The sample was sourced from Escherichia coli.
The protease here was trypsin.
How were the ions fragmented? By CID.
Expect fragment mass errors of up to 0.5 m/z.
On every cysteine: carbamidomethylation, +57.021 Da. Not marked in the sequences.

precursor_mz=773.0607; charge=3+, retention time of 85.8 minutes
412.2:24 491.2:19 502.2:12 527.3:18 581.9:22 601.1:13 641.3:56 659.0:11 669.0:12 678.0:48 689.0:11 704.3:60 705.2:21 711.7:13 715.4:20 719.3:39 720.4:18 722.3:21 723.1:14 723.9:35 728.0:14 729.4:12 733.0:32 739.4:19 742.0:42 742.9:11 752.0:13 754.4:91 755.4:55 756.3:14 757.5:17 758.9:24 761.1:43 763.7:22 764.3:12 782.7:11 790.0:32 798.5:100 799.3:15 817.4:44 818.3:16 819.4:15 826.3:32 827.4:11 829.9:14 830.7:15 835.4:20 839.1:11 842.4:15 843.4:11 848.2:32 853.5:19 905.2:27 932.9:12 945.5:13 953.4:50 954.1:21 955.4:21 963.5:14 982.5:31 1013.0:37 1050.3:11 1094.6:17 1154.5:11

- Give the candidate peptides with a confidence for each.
  EYDTNVLKPFQEVLNDPAPK
Assignment confidence: secure, 99%

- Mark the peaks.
  798.5 y14++, 754.4 y7+, 704.3 b6-H2O+, 641.3 y6+, 755.4 y7+ isotope, 953.4 b16++, 678.0 y12++, 817.4 b7-H2O+, 742.0 y13++, 1013.0 y18++, 723.9 b12-H2O++, 733.0 b12++, 848.2 y15++, 982.5 y9+, 905.2 y16++, 412.2 y4+, 722.3 b6+, 835.4 b7+, 853.5 y8+, 491.2 b4-H2O+, 527.3 y5+, 1094.6 y19++, 818.3 b7-H2O+ isotope, 963.5 b8+, 945.5 b8-H2O+, 839.1 b14++ or y15-H2O++, 782.7 b13++